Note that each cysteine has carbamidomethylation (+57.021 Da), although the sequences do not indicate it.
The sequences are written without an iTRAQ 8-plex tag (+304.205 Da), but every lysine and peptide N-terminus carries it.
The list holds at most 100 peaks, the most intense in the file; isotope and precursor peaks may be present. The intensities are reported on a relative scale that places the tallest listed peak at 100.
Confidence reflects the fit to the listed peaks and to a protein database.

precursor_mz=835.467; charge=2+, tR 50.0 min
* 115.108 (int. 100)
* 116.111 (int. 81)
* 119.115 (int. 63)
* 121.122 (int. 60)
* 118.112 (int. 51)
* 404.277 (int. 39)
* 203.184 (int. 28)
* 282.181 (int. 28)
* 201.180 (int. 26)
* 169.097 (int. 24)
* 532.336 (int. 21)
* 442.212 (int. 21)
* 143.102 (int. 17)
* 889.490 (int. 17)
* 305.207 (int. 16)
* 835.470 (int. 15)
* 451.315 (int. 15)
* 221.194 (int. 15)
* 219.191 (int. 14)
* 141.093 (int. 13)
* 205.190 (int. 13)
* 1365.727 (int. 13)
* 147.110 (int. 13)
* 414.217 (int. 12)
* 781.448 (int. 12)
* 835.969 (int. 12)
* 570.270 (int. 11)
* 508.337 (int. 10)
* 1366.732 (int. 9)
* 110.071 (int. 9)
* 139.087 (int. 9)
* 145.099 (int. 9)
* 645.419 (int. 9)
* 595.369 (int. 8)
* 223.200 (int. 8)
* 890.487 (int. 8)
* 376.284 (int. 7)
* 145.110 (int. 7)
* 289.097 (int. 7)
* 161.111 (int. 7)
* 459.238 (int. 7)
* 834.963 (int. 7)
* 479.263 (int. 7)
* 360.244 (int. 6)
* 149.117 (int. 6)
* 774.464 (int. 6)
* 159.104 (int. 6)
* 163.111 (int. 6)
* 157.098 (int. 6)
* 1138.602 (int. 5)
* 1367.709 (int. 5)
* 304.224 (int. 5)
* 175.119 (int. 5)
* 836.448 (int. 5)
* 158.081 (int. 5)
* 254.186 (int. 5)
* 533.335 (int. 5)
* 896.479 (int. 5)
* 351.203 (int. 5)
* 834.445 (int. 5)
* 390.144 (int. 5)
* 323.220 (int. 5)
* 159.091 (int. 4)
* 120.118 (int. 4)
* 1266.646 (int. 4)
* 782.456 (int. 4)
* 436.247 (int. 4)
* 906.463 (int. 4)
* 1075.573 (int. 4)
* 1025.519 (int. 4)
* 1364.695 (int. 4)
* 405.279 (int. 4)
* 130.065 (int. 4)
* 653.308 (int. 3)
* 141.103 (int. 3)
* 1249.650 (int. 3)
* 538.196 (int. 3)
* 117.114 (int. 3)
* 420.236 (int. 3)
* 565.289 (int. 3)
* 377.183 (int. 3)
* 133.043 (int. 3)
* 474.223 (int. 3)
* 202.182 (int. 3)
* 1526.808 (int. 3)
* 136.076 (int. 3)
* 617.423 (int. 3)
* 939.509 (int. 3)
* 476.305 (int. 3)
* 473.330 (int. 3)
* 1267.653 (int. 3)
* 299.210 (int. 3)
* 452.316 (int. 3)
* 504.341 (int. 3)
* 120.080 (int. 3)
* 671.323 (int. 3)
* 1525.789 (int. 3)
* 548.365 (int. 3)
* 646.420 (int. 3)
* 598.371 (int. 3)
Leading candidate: VQLEDWSGK
How sure: 99%
Chemical formula: C61[13C]14H120N18[15N]2O22; Monoisotopic mass: 1668.9296 Da; Share of listed intensity explained: 54%; Bond coverage: 8 of 8; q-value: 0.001
Peak assignments: tag reporter 115.11, tag reporter 116.11, tag reporter 119.12, tag reporter 121.12, tag reporter 118.11, b1 404.28, b2 532.34, b5 889.49, p++ 835.47, y1 451.32, y4 781.45, p++ isotope 835.97, y2 508.34, b3 645.42, y3 595.37, b5 isotope 890.49, a1 376.28, b4 774.46, y7 1138.60, b2 isotope 533.34, y5 896.48, imm(W) 159.09, tag reporter 120.12, y8 1266.65, y4 isotope 782.46, b6 1075.57, y6 1025.52, b1 isotope 405.28, y8-NH3 1249.65, tag reporter 117.11, a3 617.42, y8 isotope 1267.65, y1 isotope 452.32, a2 504.34, b3 isotope 646.42

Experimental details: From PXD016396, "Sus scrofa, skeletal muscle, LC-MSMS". This one is from Sus scrofa domesticus. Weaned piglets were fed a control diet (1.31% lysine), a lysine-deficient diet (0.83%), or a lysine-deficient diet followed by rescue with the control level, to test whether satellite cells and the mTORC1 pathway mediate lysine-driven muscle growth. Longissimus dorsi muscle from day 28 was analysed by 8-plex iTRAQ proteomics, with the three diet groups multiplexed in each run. Digestion protease: trypsin. Measured on Orbitrap Fusion (HCD).